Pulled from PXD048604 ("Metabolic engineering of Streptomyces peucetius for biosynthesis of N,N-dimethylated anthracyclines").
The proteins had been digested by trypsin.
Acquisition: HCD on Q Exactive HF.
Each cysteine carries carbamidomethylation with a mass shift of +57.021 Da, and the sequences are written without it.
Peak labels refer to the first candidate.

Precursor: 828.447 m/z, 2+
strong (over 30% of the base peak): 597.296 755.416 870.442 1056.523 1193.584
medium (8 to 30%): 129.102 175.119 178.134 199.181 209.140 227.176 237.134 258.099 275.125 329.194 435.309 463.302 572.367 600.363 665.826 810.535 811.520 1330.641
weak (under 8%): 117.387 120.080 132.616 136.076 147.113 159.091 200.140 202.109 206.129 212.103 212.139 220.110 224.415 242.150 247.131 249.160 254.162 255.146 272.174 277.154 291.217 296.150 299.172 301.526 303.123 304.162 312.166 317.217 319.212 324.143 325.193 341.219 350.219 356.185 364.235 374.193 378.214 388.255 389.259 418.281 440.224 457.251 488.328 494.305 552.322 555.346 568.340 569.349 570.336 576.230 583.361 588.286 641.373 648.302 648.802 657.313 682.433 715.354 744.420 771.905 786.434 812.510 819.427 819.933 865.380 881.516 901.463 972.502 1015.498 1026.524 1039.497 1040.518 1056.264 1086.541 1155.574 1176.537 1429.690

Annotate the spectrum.
159.091 -> imm W; 175.119 -> y1; 199.181 -> a2; 209.140 -> VH-CO internal; 227.176 -> b2; 237.134 -> VH internal; 242.150 -> LQ internal; 247.131 -> HH-CO internal; 254.162 -> y2-H2O; 255.146 -> y2-NH3; 272.174 -> y2; 275.125 -> HH internal; 296.150 -> HW-CO internal; 299.172 -> NAL internal; 312.166 -> y3-NH3; 324.143 -> HW internal; 329.194 -> y3; 350.219 -> LVH internal; 374.193 -> VHH internal; 378.214 -> y7 2+; 435.309 -> a4; 440.224 -> y4-NH3; 457.251 -> y4; 463.302 -> b4; 570.336 -> y5; 572.367 -> a5; 576.230 -> HHWD internal; 588.286 -> y10-H2O 2+; 597.296 -> y10 2+; 600.363 -> b5; 641.373 -> y6; 657.313 -> y11-NH3 2+; 665.826 -> y11 2+; 715.354 -> y12 2+; 755.416 -> y7; 771.905 -> y13 2+; 786.434 -> b6; 819.427 -> precursor-H2O 2+; 819.933 -> precursor-NH3 2+; 870.442 -> y8; 901.463 -> b7; 1015.498 -> b8; 1039.497 -> y9-NH3; 1056.523 -> y9; 1086.541 -> b9; 1176.537 -> y10-NH3; 1193.584 -> y10; 1330.641 -> y11; 1429.690 -> y12

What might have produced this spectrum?
LLVHHWDNALQGPR [99%]

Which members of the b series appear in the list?
b2, b4, b5, b6, b7, b8 and b9.

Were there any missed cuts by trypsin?
No missed sites.